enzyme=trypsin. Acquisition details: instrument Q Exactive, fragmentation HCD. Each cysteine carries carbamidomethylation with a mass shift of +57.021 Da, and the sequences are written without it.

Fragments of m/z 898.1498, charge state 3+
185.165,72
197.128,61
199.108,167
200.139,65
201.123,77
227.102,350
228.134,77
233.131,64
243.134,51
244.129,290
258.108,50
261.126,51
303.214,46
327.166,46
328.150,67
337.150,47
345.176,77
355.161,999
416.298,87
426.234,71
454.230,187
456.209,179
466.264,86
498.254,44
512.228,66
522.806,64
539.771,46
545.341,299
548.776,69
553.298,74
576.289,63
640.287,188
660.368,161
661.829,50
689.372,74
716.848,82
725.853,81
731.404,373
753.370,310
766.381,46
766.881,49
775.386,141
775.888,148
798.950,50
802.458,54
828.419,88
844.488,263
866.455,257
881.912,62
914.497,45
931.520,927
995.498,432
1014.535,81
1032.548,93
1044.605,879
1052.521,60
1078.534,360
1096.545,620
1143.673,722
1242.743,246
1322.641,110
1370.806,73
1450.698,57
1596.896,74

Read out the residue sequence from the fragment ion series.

The precursor appears at m/z 898.1498 with charge 3+; its neutral mass is 2691.428 Da.

The y series goes from the C-terminus, and its starting value is water plus a proton (19.018):
y2 303.214: +284.196 = possibly K + R (order not shown)
y3 416.298: +113.084 = L/I
y4 545.341: +129.043 = E
y5 660.368: +115.027 = D
y6 731.404: +71.036 = A
y7 844.488: +113.084 = L/I
y8 931.520: +87.032 = S
y9 1044.605: +113.085 = L/I
y10 1143.673: +99.068 = V
y11 1242.743: +99.070 = V
y12 1370.806: +128.063 = Q
y14 1596.896: +226.090 = possibly E + P (order not shown)
Mass difference, last y ion to MH+: 1095.54 = an unresolved gap

Start at 1.007 (a proton) and follow the b series from the N-terminus:
b2 261.126: +260.119 = possibly L/I + M(+15.99), or P + Y (order not shown)
b4 512.228: +251.102 = possibly H + N (order not shown)
b5 640.287: +128.059 = Q
b6 753.370: +113.083 = L/I
b7 866.455: +113.085 = L/I
b8 995.498: +129.043 = E
b9 1096.545: +101.047 = T
b11 1322.641: +226.096 = possibly E + P (order not shown)
b12 1450.698: +128.057 = Q

Result: {260.119}{251.102}QLLET{226.096}QVVLSLADEL{284.196}, incomplete where a mass is shown. Each L may be isoleucine.

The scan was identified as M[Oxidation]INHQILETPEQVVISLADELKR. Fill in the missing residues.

M[Oxidation]I accounts for the 260.119 gap (calc. 260.119).
NH accounts for the 251.102 gap (calc. 251.102).
PE accounts for the 226.096 gap (calc. 226.095).
KR accounts for the 284.196 gap (calc. 284.196).
The whole peptide comes to 2691.427 Da, against 2691.428 measured.

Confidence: confident
Ion assignments:
197.128: b(2)-CH4SO
199.108: internal-TP
200.139: y(3)-NH3^2+
201.123: internal-IS
227.102: internal-PE
228.134: internal-IN
233.131: a(2)
243.134: internal-LE
258.108: internal-EQ
261.126: b(2)
303.214: y(2)
328.150: internal-ETP
337.150: internal-PEQ-H2O
355.161: internal-PEQ
416.298: y(3)
454.230: internal-PEQV
456.209: internal-TPEQ
466.264: y(8)^2+
498.254: b(8)^2+
512.228: b(4)
522.806: y(9)^2+
539.771: b(9)-H2O^2+
545.341: y(4)
548.776: b(9)^2+
553.298: internal-PEQVV
576.289: b(5)-CH4SO
640.287: b(5)
660.368: y(5)
661.829: b(11)^2+
689.372: b(6)-CH4SO
716.848: b(12)-H2O^2+
725.853: b(12)^2+
731.404: y(6)
753.370: b(6)
766.381: b(13)-H2O^2+
766.881: b(13)-NH3^2+
775.386: b(13)^2+
775.888: b(13)^2+ isotope
798.950: y(14)^2+
802.458: b(7)-CH4SO
844.488: y(7)
866.455: b(7)
914.497: y(8)-NH3
931.520: y(8)
995.498: b(8)
1032.548: b(9)-CH4SO
1044.605: y(9)
1078.534: b(9)-H2O
1096.545: b(9)
1143.673: y(10)
1242.743: y(11)
1322.641: b(11)
1370.806: y(12)
1450.698: b(12)
1596.896: y(14)